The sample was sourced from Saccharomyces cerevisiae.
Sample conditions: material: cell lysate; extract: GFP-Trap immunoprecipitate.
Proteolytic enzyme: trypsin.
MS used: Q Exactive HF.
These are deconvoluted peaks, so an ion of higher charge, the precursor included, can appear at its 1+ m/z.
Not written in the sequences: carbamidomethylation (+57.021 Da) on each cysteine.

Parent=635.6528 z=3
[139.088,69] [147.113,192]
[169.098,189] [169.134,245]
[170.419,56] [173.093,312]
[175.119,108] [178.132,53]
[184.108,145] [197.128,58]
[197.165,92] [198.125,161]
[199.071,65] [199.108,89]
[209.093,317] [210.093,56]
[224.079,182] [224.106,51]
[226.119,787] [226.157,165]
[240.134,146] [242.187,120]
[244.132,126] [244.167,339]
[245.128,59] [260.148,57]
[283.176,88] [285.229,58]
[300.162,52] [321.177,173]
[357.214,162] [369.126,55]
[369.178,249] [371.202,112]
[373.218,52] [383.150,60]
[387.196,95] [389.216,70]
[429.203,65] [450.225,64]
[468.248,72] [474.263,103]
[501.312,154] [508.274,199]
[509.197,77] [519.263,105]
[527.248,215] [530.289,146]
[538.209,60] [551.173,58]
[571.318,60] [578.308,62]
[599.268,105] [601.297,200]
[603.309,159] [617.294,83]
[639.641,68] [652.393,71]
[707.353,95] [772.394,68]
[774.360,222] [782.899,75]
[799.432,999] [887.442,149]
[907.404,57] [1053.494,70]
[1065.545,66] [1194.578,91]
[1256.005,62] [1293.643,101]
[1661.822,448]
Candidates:
  DKPAAEVEETKEKESSK 0.99
Formula: C79H133N21O33
Monoisotopic mass: 1903.9375 Da
Cleavages seen: 10 of 16
Protein's organism: Saccharomyces cerevisiae
Precursor neutral mass: 1903.937 Da
Order not shown by the fragments: D1-K2, A4-E6, E9-K11
Assigned peaks: 147.113 is y1 +K | 321.177 is y3 +SS | 450.225 is y4 +E | 578.308 is y5 +K | 707.353 is y6 +E | 1065.545 is y9 +ETK | 1194.578 is y10 +E | 1293.643 is y11 +V | 782.899 is y14^2+ +AAE | 1661.822 is y15 +P | 244.132 is b2 +DK | 226.119 is b2-H2O | 1053.494 is b10-NH3 | 527.248 is b10-NH3^2+ | 240.134 is int PAA | 369.178 is int PAAE | 468.248 is int PAAEV